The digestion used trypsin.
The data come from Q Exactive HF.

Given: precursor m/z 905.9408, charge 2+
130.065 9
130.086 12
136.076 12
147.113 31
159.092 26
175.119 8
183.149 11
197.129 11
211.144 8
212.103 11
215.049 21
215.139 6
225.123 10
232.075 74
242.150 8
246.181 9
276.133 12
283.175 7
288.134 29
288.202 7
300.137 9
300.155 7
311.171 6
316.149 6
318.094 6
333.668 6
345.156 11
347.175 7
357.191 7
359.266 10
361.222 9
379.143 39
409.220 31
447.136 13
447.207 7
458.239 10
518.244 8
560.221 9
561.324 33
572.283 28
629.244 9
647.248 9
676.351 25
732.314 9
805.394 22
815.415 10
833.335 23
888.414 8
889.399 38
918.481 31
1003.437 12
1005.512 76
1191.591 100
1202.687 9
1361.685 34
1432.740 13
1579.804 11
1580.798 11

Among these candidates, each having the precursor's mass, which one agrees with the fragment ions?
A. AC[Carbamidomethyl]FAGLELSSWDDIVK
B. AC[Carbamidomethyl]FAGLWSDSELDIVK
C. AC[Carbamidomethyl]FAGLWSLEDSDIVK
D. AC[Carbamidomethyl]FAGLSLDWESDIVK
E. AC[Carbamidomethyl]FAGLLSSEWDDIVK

Option C, AC[Carbamidomethyl]FAGLWSLEDSDIVK. Count the b and y ions that match: 9 for A, 11 for B, 14 for C, 10 for D and 9 for E.

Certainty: 0.99
Annotated peaks: 147.113: y1, 246.181: y2, 359.266: y3, 561.324: y5, 676.351: y6, 805.394: y7, 918.481: y8, 1005.512: y9, 1191.591: y10, 1361.685: y12, 1432.740: y13, 1579.804: y14, 232.075: b2, 379.143: b3, 130.086: y1-NH3, 242.150: AGL internal, 276.133: FAG internal, 316.149: SDI internal, 318.094: DSD internal, 357.191: GLW internal, 447.136: EDSD internal, 159.092: W immonium, 1580.798: y14 iso1